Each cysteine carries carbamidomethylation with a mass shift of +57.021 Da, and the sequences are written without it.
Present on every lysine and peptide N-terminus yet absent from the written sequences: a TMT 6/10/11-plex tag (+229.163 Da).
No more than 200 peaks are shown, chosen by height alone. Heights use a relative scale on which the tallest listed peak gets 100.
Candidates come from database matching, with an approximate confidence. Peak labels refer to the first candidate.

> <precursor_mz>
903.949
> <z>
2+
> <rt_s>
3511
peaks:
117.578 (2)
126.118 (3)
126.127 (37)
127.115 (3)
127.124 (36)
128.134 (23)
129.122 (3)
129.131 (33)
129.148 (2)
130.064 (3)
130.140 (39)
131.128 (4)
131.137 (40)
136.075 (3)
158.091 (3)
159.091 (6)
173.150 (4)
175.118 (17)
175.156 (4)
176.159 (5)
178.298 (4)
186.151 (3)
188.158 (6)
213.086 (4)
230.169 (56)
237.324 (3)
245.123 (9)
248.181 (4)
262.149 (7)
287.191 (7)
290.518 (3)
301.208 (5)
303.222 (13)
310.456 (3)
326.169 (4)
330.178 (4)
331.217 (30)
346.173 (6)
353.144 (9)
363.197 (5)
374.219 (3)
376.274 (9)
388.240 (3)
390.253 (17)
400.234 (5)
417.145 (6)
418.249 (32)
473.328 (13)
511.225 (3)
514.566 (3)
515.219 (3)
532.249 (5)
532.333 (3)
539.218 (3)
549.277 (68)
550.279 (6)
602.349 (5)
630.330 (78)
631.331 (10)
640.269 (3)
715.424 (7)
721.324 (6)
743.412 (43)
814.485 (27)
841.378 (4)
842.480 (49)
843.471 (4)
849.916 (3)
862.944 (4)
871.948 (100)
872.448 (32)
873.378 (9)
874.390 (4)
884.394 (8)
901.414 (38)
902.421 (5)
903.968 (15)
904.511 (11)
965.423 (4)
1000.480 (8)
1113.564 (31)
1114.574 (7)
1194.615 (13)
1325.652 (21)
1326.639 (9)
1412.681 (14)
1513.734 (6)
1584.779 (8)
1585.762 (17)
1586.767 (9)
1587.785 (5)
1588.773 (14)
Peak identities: 871.95 precursor-CH4SO 2+, 630.33 b4, 549.28 y4, 230.17 intact tag, 842.48 b6, 743.41 b5, 131.14 reporter, 130.14 reporter, 901.41 y8-CH4SO, 126.13 reporter, 127.12 reporter, 129.13 reporter, 418.25 b2, 872.45 precursor-CH4SO 2+ iso1, 1113.56 y10-CH4SO, 331.22 b1, 814.49 a6, 128.13 reporter, 1325.65 y12-CH4SO, 175.12 y1, 390.25 a2, 1412.68 y13-CH4SO, 1194.62 b10-CH4SO, 303.22 a1, 631.33 b4 iso1, 245.12 y2-NH3, 1000.48 y9-CH4SO, 1114.57 y10-CH4SO iso1, 262.15 y2, 346.17 y3-NH3, 721.32 y6, 417.15 PM(+15.99)GD internal, 159.09 imm. W, 550.28 y4 iso1, 400.23 b2-H2O, 363.20 y3, 902.42 y8-CH4SO iso1, 532.25 y4-NH3, 326.17 PDL internal, 213.09 PD internal, 158.09 y1-NH3, 126.12 reporter
Interpretation: TSPDLVPM(+15.99)GDWTSR
P(correct): 0.99
Theoretical neutral mass: 1805.8821 Da; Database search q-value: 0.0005; Residues the ladder does not order: P3-D4, P7-M8, G9-D10

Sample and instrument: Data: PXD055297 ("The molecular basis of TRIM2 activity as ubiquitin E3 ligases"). Organisms in this study: Homo sapiens and Mus musculus. Conditions of this sample: method: TMT isobaric labelling, high pH reversed-phase fractionation, nanoLC-MS/MS DDA; fraction: fraction 11. Proteolysis was carried out with trypsin. The fragments were produced by HCD.